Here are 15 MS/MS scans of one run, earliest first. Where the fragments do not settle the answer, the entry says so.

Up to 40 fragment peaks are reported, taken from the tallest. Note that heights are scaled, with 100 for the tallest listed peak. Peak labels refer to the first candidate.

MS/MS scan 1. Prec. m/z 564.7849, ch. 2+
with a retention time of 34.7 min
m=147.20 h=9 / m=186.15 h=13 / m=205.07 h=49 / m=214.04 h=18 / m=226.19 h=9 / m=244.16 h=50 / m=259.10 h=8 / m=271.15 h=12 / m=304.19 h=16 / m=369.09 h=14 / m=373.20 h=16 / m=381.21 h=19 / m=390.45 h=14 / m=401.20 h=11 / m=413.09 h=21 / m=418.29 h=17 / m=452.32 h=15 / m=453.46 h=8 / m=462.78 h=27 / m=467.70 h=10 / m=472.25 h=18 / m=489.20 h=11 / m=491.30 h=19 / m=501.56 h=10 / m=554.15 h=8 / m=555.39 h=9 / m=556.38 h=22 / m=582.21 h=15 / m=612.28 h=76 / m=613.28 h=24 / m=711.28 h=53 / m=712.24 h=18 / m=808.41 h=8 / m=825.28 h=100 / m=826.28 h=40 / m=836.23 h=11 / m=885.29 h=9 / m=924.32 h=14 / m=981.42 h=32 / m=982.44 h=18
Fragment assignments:
* 147.20 = y(1) +K
* 244.16 = y(2) +P
* 381.21 = y(3) +H
* 452.32 = y(4) +A
* 612.28 = y(5) +C(+57.02)
* 711.28 = y(6) +V
* 825.28 = y(7) +N
* 413.09 = y(7)++
* 924.32 = y(8) +V
* 462.78 = y(8)++
* 981.42 = y(9) +G
* 491.30 = y(9)++
* 205.07 = b(2) +FG
* 304.19 = b(3) +V
* 418.29 = b(4) +N
* 885.29 = b(8)
* 226.19 = y(2)-H2O
* 808.41 = y(7)-NH3
* 401.20 = b(4)-NH3
* 613.28 = y(5) isotope
* 712.24 = y(6) isotope
* 826.28 = y(7) isotope
First choice: FGVNVC(+57.02)AHPK
P(correct): 0.99
Also possible: none
Modified residues: carbamidomethylation on C6
Calculated mass: 1127.5546 Da
Precursor error: +0.6 ppm
Matched intensity: 73%
Bond coverage: 9 of 9

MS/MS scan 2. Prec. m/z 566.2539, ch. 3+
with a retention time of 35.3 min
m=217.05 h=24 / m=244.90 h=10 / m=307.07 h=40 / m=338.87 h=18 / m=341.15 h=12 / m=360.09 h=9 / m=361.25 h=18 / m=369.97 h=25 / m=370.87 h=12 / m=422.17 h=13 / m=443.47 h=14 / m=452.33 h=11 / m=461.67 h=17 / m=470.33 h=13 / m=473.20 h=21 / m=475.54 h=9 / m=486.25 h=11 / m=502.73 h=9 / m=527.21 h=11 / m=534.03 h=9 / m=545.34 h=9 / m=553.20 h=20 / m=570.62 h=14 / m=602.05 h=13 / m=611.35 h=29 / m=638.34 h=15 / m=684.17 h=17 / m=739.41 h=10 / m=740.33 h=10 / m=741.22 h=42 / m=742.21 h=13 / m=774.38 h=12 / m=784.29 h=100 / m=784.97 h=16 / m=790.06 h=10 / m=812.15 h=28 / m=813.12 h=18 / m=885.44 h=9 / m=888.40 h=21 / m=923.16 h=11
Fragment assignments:
* 307.07 = y(2) +C(+57.02)K
* 422.17 = y(3) +D
* 553.20 = y(4) +M
* 684.17 = y(5) +M
* 741.22 = y(6) +G
* 812.15 = y(7) +A
* 784.29 = y(13)++
* 885.44 = b(7)
* 443.47 = b(7)++
* 739.41 = b(6)-H2O
* 638.34 = b(11)++ or b(5)-H2O
* 742.21 = y(6) isotope
* 813.12 = y(7) isotope
First choice: ELREQTQAGMMDC(+57.02)K
P(correct): 0.99
Also possible: none
Modified residues: carbamidomethylation on C13
Calculated mass: 1695.7379 Da
Precursor error: +1.2 ppm
Matched intensity: 47%
Bond coverage: 7 of 13

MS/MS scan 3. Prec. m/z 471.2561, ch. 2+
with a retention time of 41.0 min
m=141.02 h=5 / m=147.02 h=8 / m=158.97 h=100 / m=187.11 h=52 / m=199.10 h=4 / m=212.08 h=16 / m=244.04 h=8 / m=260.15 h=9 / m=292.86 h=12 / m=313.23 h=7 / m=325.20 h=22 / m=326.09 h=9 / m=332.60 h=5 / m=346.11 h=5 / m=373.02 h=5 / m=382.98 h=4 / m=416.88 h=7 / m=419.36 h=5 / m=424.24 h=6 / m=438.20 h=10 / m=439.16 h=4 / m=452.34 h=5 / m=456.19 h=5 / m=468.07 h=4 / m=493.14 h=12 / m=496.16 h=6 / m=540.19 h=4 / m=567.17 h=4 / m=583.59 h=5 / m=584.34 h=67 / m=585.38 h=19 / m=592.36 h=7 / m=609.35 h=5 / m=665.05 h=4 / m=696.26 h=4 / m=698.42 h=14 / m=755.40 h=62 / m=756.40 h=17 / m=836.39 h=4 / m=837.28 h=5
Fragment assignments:
* 147.02 = y(1) +K
* 260.15 = y(2) +L
* 584.34 = y(5) +PNI
* 292.86 = y(5)++
* 698.42 = y(6) +N
* 755.40 = y(7) +G
* 187.11 = b(2) +DA
* 244.04 = b(3) +G
* 438.20 = b(5)-NH3
* 158.97 = a(2)
* 585.38 = y(5) isotope
* 756.40 = y(7) isotope
First choice: DAGNPNILK
P(correct): 0.99
Also possible: none
Modified residues: none
Calculated mass: 940.4978 Da
Precursor error: -0.2 ppm
Matched intensity: 67%
Bond coverage: 5 of 8

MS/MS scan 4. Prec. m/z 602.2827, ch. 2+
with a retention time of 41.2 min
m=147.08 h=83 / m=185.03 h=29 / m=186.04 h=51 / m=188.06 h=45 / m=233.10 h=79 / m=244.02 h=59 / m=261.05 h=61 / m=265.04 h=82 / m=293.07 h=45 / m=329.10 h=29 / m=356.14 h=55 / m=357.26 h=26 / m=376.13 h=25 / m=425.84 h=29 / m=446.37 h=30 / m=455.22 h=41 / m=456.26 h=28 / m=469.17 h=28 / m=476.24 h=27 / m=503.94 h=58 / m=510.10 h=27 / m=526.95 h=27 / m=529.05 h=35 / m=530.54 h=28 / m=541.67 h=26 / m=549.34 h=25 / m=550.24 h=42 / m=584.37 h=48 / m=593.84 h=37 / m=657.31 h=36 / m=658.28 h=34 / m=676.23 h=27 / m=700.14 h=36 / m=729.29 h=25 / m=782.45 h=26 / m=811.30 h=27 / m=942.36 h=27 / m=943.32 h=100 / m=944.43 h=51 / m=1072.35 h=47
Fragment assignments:
* 147.08 = y(1) +K
* 943.32 = y(8)
* 1072.35 = y(9) +E
* 261.05 = b(2) +ME
* 376.13 = b(3) +D
* 233.10 = a(2)
* 503.94 = b(4) or y(4)
* 700.14 = y(6) or b(6)
* 811.30 = y(7)-NH3 or b(7)-H2O
* 944.43 = y(8) isotope
First choice: MEDQVPEEVK
P(correct): 0.99
Also possible: none
Modified residues: none
Calculated mass: 1202.5489 Da
Precursor error: +1.6 ppm
Matched intensity: 35%
Bond coverage: 4 of 9

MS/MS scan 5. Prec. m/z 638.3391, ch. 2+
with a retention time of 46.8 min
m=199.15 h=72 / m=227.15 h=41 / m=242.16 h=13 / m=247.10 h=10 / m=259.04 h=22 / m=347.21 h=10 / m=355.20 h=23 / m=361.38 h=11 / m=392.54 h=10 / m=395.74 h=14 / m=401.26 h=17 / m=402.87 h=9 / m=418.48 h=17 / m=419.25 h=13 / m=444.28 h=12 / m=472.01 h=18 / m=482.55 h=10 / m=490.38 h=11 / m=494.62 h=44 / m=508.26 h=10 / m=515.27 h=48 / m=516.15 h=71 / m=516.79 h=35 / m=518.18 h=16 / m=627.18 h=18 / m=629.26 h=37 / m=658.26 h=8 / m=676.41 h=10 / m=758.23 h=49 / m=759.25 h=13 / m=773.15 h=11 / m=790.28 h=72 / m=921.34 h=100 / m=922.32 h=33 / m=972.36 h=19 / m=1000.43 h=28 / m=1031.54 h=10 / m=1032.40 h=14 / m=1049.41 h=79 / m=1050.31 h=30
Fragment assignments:
* 347.21 = y(3) +TAR
* 515.27 = y(5) +PA
* 758.23 = y(7) +EN
* 921.34 = y(8) +Y
* 1049.41 = y(9) +Q
* 227.15 = b(2) +LI
* 355.20 = b(3) +Q
* 518.18 = b(4) +Y
* 1032.40 = y(9)-NH3
* 199.15 = a(2)
* 759.25 = y(7) isotope
* 922.32 = y(8) isotope
* 1050.31 = y(9) isotope
First choice: LIQYENPATAR
P(correct): 0.99
Also possible: none
Modified residues: none
Calculated mass: 1274.6619 Da
Precursor error: +1.4 ppm
Matched intensity: 49%
Bond coverage: 5 of 10

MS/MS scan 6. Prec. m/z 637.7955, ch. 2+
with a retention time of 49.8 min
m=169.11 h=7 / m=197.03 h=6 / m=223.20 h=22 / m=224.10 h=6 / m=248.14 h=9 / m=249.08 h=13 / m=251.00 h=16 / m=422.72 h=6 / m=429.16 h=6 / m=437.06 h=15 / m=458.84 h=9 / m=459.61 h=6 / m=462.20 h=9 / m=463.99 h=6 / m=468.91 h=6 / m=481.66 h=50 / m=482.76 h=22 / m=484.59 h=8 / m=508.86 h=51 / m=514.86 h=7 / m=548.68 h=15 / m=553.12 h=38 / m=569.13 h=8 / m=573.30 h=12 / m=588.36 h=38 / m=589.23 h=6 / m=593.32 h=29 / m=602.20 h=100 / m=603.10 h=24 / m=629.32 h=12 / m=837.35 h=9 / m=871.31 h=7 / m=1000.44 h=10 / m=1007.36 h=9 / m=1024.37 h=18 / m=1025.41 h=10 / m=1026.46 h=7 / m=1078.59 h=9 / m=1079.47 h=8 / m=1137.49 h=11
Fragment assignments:
* 248.14 = y(2) +TK
* 1024.37 = y(9)
* 1137.49 = y(10) +I
* 569.13 = y(10)++
* 251.00 = b(2) +HI
* 1007.36 = y(9)-NH3
* 223.20 = a(2)
* 1025.41 = y(9) isotope
First choice: HIDWDMSAATK
P(correct): 0.90
Also possible: none
Modified residues: none
Calculated mass: 1273.5761 Da
Precursor error: +0.3 ppm
Matched intensity: 15%
Bond coverage: 3 of 10

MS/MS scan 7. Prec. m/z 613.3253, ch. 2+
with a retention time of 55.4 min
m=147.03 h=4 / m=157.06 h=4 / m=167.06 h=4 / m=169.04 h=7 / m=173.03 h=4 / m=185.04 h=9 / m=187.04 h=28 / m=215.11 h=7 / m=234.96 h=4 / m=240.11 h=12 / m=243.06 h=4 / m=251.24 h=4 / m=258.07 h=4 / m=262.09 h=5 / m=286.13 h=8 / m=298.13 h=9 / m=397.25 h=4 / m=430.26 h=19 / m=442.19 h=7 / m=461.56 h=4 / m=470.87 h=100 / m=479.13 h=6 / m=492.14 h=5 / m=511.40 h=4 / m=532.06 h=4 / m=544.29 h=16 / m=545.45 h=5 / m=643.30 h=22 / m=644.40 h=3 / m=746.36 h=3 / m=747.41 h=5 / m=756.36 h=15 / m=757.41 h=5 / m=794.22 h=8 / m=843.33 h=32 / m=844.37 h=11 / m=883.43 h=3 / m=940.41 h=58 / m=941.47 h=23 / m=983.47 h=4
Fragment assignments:
* 147.03 = y(1) +K
* 262.09 = y(2) +D
* 430.26 = y(4) +PA
* 544.29 = y(5) +N
* 643.30 = y(6) +V
* 756.36 = y(7) +I
* 843.33 = y(8) +S
* 940.41 = y(9) +P
* 470.87 = y(9)++
* 187.04 = b(2) +EG
* 286.13 = b(3) +V
* 169.04 = b(2)-H2O
* 258.07 = a(3)
* 442.19 = a(5)
* 545.45 = y(5) isotope
* 644.40 = y(6) isotope
* 757.41 = y(7) isotope
* 844.37 = y(8) isotope
* 941.47 = y(9) isotope
First choice: EGVPSIVNPADK
P(correct): 0.99
Also possible: none
Modified residues: none
Calculated mass: 1224.6350 Da
Precursor error: +0.8 ppm
Matched intensity: 77%
Bond coverage: 9 of 11

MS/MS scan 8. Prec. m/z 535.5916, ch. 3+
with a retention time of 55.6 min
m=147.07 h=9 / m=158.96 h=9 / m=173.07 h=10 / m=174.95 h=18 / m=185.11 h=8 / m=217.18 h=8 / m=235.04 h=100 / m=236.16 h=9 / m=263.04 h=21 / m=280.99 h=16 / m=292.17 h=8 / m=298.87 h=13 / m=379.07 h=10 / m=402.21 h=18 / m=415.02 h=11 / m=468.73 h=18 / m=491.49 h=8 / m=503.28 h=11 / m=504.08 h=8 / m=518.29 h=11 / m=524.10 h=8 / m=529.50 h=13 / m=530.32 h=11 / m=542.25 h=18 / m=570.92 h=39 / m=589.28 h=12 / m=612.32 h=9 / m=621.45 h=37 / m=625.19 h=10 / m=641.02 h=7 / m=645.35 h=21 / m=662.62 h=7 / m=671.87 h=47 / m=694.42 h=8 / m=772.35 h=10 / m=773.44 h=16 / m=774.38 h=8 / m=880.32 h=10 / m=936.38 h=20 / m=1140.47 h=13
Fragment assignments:
* 147.07 = y(1) +K
* 402.21 = y(4) +PTG
* 530.32 = y(5) +K
* 645.35 = y(6) +D
* 773.44 = y(7) +Q
* 936.38 = y(8) +Y
* 468.73 = y(8)++
* 542.25 = y(9)++ +F
* 1140.47 = y(10) +G
* 570.92 = y(10)++
* 621.45 = y(11)++ +T
* 671.87 = y(12)++ +T
* 263.04 = b(2) +DF
* 612.32 = y(11)-H2O++
* 662.62 = y(12)-H2O++
* 235.04 = a(2)
* 774.38 = y(7) isotope
First choice: DFTTGFYQDKPTGK
P(correct): 0.99
Also possible: none
Modified residues: none
Calculated mass: 1603.7518 Da
Precursor error: +0.7 ppm
Matched intensity: 63%
Bond coverage: 10 of 13

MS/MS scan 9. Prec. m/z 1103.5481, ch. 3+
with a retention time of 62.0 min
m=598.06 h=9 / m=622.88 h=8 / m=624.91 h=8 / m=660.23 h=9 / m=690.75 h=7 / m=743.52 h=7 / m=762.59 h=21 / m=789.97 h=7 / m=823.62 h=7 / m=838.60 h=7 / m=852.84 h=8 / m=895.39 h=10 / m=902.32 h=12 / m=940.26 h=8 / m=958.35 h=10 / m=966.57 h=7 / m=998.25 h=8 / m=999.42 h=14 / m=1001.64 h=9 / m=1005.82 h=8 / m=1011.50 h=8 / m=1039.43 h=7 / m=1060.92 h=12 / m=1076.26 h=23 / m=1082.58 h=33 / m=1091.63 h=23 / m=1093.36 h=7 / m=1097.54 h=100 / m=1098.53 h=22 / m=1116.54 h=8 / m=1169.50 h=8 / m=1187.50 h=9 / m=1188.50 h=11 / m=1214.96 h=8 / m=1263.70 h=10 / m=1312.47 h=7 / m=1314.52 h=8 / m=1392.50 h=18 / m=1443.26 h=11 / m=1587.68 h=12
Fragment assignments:
* 1587.68 = y(14)
* 1263.70 = y(22)++
* 1314.52 = y(23)++ +T
* 1392.50 = y(25)++ +GV
* 1060.92 = y(29)+++
* 966.57 = b(18)++
* 1011.50 = b(10)-H2O
* 852.84 = b(16)-H2O++ or b(16)-NH3++
First choice: ETGHTGVTFVSYQEGKPIYHTNIVM(+15.99)GIGEK
P(correct): 0.60
Also possible: something unlisted, probability 0.40

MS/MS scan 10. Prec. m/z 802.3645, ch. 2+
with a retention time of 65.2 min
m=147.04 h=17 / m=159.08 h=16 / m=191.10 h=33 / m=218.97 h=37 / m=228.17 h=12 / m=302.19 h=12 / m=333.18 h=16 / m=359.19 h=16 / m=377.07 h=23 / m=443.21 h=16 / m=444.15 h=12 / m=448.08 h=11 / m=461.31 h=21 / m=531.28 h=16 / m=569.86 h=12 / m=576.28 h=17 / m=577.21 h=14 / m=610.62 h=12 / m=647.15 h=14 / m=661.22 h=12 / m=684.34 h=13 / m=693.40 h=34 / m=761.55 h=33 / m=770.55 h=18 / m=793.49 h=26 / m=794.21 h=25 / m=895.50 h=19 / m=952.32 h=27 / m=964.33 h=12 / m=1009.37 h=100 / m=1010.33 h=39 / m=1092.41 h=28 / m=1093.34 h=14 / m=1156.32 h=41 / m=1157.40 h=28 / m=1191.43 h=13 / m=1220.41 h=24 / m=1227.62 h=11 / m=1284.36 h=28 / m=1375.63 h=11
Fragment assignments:
* 147.04 = y(1) +K
* 333.18 = y(2) +W
* 461.31 = y(3) +Q
* 576.28 = y(4) +D
* 647.15 = y(5) +A
* 794.21 = y(6) +F
* 895.50 = y(7) +T
* 952.32 = y(8) +G
* 1009.37 = y(9) +G
* 1156.32 = y(10) +M(+15.99)
* 1227.62 = y(11) +A
* 1284.36 = y(12) +G
* 693.40 = y(13)++ +T
* 218.97 = b(2) +AF
* 377.07 = b(4) +TG
* 448.08 = b(5) +A
* 443.21 = y(3)-H2O
* 569.86 = y(10)-H2O++
* 684.34 = y(13)-H2O++
* 302.19 = b(3)-H2O
* 359.19 = b(4)-H2O
* 191.10 = a(2)
* 793.49 = precursor-H2O++
* 159.08 = Imm-W
* 1010.33 = y(9) isotope
* 1157.40 = y(10) isotope
First choice: AFTGAM(+15.99)GGTFADQWK
P(correct): 0.99
Also possible: none
Modified residues: oxidation on M6
Calculated mass: 1602.7137 Da
Precursor error: +0.5 ppm
Matched intensity: 74%
Bond coverage: 13 of 14

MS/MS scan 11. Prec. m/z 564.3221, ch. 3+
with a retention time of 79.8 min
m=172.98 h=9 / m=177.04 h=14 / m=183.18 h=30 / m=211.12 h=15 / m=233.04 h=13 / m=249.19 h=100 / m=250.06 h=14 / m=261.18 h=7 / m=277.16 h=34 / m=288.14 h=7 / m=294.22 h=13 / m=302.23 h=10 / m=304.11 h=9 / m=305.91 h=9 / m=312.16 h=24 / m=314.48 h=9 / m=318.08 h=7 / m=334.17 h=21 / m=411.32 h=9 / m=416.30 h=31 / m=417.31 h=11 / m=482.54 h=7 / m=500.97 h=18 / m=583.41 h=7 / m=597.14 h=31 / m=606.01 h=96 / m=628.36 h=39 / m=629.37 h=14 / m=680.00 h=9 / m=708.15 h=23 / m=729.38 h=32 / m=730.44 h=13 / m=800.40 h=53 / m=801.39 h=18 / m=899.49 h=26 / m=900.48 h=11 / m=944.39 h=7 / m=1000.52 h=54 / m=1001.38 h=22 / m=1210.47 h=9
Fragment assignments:
* 416.30 = y(3) +LRK
* 628.36 = y(5) +PD
* 729.38 = y(6) +T
* 800.40 = y(7) +A
* 899.49 = y(8) +V
* 1000.52 = y(9) +T
* 500.97 = y(9)++
* 606.01 = y(11)++ +PI
* 708.15 = y(13)++ +GF
* 277.16 = b(2) +YL
* 334.17 = b(3) +G
* 944.39 = b(9)-H2O
* 249.19 = a(2)
* 417.31 = y(3) isotope
* 629.37 = y(5) isotope
* 730.44 = y(6) isotope
* 801.39 = y(7) isotope
* 900.48 = y(8) isotope
* 1001.38 = y(9) isotope
First choice: YLGFPITVATPDLRK
P(correct): 0.99
Also possible: none
Modified residues: none
Calculated mass: 1689.9454 Da
Precursor error: -0.5 ppm
Matched intensity: 71%
Bond coverage: 9 of 14

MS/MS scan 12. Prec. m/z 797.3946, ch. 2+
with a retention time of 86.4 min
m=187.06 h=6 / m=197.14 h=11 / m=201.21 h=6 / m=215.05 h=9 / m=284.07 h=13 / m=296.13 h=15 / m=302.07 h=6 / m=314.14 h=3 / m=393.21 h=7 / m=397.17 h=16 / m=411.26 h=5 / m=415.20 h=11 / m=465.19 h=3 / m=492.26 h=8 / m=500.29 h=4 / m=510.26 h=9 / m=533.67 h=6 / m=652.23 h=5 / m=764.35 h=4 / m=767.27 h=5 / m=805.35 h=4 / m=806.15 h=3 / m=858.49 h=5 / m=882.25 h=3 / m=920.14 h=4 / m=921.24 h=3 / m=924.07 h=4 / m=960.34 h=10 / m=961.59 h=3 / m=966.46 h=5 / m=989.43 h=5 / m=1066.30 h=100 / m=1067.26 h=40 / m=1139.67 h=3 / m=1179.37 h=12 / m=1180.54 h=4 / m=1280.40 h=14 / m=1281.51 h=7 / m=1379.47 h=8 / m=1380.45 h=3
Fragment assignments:
* 652.23 = y(5)
* 767.27 = y(6) +D
* 882.25 = y(7) +D
* 1066.30 = y(9) +PS
* 533.67 = y(9)++
* 1179.37 = y(10) +L
* 1280.40 = y(11) +T
* 1379.47 = y(12) +V
* 215.05 = b(2) +IT
* 314.14 = b(3) +V
* 415.20 = b(4) +T
* 197.14 = b(2)-H2O
* 296.13 = b(3)-H2O
* 397.17 = b(4)-H2O
* 510.26 = b(5)-H2O
* 187.06 = a(2)
* 500.29 = a(5)
* 1067.26 = y(9) isotope
* 1180.54 = y(10) isotope
* 1281.51 = y(11) isotope
* 1380.45 = y(12) isotope
First choice: ITVTLPSDDFGWDK
P(correct): 0.99
Also possible: none
Modified residues: none
Calculated mass: 1592.7722 Da
Precursor error: +1.5 ppm
Matched intensity: 74%
Bond coverage: 7 of 13

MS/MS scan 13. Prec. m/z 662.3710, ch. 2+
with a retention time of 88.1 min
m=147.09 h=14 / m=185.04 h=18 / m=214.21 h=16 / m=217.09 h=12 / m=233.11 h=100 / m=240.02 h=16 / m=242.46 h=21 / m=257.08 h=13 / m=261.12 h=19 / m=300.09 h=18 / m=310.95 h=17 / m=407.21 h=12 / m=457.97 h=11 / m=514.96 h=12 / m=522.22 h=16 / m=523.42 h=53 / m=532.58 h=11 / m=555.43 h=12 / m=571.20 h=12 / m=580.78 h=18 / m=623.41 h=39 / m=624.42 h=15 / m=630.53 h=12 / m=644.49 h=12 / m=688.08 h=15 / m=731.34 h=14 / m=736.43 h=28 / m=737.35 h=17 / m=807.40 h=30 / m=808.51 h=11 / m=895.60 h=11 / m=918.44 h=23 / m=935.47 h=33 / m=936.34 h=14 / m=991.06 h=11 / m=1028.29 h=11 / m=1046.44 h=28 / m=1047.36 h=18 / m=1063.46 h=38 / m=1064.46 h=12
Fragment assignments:
* 147.09 = y(1) +K
* 407.21 = y(3) +FL
* 522.22 = y(4) +D
* 623.41 = y(5) +T
* 736.43 = y(6) +L
* 807.40 = y(7) +A
* 935.47 = y(8) +Q
* 1063.46 = y(9) +Q
* 261.12 = b(2) +FI
* 918.44 = y(8)-NH3
* 523.42 = y(9)-H2O++
* 571.20 = b(5)-NH3
* 1046.44 = b(9)-H2O
* 233.11 = a(2)
* 624.42 = y(5) isotope
* 737.35 = y(6) isotope
* 808.51 = y(7) isotope
* 936.34 = y(8) isotope
* 1047.36 = b(9)-H2O isotope
First choice: FIQQALTDFLK
P(correct): 0.99
Also possible: none
Modified residues: none
Calculated mass: 1322.7234 Da
Precursor error: +3.0 ppm
Matched intensity: 64%
Bond coverage: 8 of 10

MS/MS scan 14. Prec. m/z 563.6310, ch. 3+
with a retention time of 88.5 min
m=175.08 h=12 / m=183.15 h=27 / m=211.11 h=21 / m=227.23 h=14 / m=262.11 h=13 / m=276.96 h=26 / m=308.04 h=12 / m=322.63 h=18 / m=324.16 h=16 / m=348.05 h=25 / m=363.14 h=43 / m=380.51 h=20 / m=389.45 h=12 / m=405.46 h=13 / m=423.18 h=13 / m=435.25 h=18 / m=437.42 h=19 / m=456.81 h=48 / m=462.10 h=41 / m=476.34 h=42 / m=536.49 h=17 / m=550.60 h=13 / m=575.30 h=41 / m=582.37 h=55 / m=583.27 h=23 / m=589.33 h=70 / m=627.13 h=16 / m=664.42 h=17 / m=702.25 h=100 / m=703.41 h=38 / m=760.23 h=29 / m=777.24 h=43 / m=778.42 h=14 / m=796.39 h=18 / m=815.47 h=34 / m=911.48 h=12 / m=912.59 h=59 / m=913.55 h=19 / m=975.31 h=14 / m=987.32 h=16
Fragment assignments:
* 262.11 = y(2) +DK
* 363.14 = y(3) +T
* 476.34 = y(4) +I
* 589.33 = y(5) +L
* 702.25 = y(6) +I
* 815.47 = y(7) +L
* 912.59 = y(8) +P
* 456.81 = y(8)++
* 276.96 = b(2) +M(+15.99)E
* 348.05 = b(3) +A
* 462.10 = b(4) +N
* 575.30 = b(5) +L
* 777.24 = b(7) +SD
* 389.45 = b(7)++
* 987.32 = b(9) +PL
* 550.60 = b(10)++ +I
* 760.23 = b(7)-NH3
* 703.41 = y(6) isotope
* 778.42 = b(7) isotope
* 913.55 = y(8) isotope
First choice: M(+15.99)EANLSDPLILITDK
P(correct): 0.99
Also possible: none
Modified residues: oxidation on M1
Calculated mass: 1687.8702 Da
Precursor error: +0.6 ppm
Matched intensity: 66%
Bond coverage: 11 of 14

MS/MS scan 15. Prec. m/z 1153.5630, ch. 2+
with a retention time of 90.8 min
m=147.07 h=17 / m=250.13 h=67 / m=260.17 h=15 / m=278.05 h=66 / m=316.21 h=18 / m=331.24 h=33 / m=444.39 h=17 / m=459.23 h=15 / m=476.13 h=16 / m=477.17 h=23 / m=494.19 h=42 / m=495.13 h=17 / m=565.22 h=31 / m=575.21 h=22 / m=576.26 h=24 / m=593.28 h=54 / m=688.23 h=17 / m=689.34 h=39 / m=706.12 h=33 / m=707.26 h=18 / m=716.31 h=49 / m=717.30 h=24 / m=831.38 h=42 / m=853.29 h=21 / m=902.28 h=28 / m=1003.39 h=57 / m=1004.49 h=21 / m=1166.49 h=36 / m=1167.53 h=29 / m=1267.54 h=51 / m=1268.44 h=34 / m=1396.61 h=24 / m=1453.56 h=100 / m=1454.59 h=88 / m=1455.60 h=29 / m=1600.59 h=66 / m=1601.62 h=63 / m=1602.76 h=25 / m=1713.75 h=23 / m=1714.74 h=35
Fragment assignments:
* 147.07 = y(1) +K
* 260.17 = y(2) +I
* 331.24 = y(3) +A
* 444.39 = y(4) +I
* 716.31 = y(7) +GNT
* 831.38 = y(8) +D
* 902.28 = y(9) +A
* 1003.39 = y(10) +T
* 1166.49 = y(11) +Y
* 1267.54 = y(12) +T
* 1396.61 = y(13) +E
* 1453.56 = y(14) +G
* 1600.59 = y(15) +F
* 1713.75 = y(16) +L
* 278.05 = b(2) +NY
* 494.19 = b(4) +TD
* 593.28 = b(5) +V
* 706.12 = b(6) +L
* 853.29 = b(7) +F
* 476.13 = b(4)-H2O
* 477.17 = b(4)-NH3
* 575.21 = b(5)-H2O
* 576.26 = b(5)-NH3
* 688.23 = b(6)-H2O
* 689.34 = b(6)-NH3
* 250.13 = a(2)
* 565.22 = a(5)
* 495.13 = b(4) isotope
* 707.26 = b(6) isotope
* 717.30 = y(7) isotope
* 1004.49 = y(10) isotope
* 1167.53 = y(11) isotope
* 1268.44 = y(12) isotope
* 1454.59 = y(14) isotope
* 1601.62 = y(15) isotope
First choice: NYTDVLFGETYTADGNTIAIK
P(correct): 0.99
Also possible: none
Modified residues: none
Calculated mass: 2305.1114 Da
Precursor error: +0.0 ppm
Matched intensity: 91%
Bond coverage: 16 of 20

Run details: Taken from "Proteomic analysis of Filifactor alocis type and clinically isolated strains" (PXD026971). The sample under study is from Filifactor alocis. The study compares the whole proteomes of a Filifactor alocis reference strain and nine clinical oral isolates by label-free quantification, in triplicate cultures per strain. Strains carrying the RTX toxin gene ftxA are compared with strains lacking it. Plate-grown cells (FAA, anaerobic, 3 days) suspended in PBS, digested with PreOmics iST kit; nano-LC C18 (EASY-Spray) 110 min gradient, Orbitrap Fusion DDA, HCD ion trap MS/MS; pooled reference sample for Progenesis label-free quantification. Conditions of this sample: material: cells; medium: fastidious anaerobe agar; time: 3 days; extract: tryptic digest (PreOmics iST). The protease here was trypsin. Spectra from Orbitrap Fusion, fragmentation method HCD. MS2 resolution: low (0.5 m/z tolerance).